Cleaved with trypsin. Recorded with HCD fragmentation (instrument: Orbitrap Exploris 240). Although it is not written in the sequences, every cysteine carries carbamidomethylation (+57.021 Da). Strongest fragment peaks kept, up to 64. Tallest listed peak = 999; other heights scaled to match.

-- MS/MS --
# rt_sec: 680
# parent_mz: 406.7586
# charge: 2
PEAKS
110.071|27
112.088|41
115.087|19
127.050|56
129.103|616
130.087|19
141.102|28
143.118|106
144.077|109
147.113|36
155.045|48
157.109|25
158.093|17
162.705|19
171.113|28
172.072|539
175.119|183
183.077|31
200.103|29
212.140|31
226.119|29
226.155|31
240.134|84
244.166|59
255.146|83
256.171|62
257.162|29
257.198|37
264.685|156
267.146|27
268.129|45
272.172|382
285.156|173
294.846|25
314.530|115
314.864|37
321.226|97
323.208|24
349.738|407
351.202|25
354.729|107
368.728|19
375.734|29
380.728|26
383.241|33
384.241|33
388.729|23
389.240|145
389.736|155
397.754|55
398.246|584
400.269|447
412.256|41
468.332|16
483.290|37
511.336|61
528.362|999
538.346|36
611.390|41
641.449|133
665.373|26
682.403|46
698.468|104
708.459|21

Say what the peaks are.
112.088 (imm(R-NH3)); 143.118 (internal GI-CO); 144.077 (a2); 155.045 (b2-NH3); 157.109 (y1-H2O); 158.093 (y1-NH3); 171.113 (internal GI); 172.072 (b2); 175.119 (y1); 226.155 (internal KP); 255.146 (y2-NH3); 256.171 (y4-NH3^2); 257.162 (a3); 257.198 (internal KK); 264.685 (y4^2); 267.146 (b3-H2O); 268.129 (b3-NH3); 272.172 (y2); 285.156 (b3); 321.226 (y5^2); 349.738 (y6^2); 383.241 (y3-NH3); 397.754 (parent-H2O^2); 398.246 (parent-NH3^2); 400.269 (y3); 511.336 (y4-NH3); 528.362 (y4); 641.449 (y5); 698.468 (y6)

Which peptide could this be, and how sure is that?
NGIKKPR, confident

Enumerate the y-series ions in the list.
y1, y2, y3, y4, y5 and y6.

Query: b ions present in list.
b2 and b3.

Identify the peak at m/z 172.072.
That peak, m/z 172.072, is b2: the first 2 residues (NG), charge 1+.

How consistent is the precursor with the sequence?
Calculated m/z 406.7587 implies an error of -0.2 ppm.